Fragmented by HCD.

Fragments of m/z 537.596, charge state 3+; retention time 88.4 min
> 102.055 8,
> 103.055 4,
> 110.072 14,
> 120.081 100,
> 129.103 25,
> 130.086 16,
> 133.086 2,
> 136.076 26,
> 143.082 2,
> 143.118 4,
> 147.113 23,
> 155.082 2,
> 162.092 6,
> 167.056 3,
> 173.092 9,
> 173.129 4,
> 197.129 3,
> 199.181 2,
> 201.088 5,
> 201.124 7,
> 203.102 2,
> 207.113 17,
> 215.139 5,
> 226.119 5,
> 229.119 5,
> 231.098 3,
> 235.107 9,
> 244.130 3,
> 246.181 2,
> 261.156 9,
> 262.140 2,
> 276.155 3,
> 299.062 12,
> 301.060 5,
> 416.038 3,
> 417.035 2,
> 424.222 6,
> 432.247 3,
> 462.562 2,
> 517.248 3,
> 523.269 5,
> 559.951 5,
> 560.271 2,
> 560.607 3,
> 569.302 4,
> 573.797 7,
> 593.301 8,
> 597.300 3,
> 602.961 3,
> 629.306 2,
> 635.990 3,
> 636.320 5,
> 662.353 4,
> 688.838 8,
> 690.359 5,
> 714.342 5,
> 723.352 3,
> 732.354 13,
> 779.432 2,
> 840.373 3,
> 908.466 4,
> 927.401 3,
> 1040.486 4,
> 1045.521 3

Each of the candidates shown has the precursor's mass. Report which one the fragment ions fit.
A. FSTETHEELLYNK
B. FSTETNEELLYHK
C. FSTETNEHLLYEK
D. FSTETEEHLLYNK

It's A: FSTETHEELLYNK. The b and y ion matches total 11 for A, 7 for B, 8 for C and 9 for D.

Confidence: confident
Fragment assignments:
imm(E) 102.055
imm(H) 110.072
imm(F) 120.081
y1-H2O 129.103
y1-NH3 130.086
imm(Y) 136.076
y1 147.113
int TE-CO 203.102
a2 207.113
int TE 231.098
b2 235.107
y2-NH3 244.130
y2 261.156
y3 424.222
y8²⁺ 523.269
y9²⁺ 573.797
y10-H2O²⁺ 629.306
y11²⁺ 688.838
y12-H2O²⁺ 723.352
y12²⁺ 732.354
y6 779.432
y7 908.466
y8 1045.521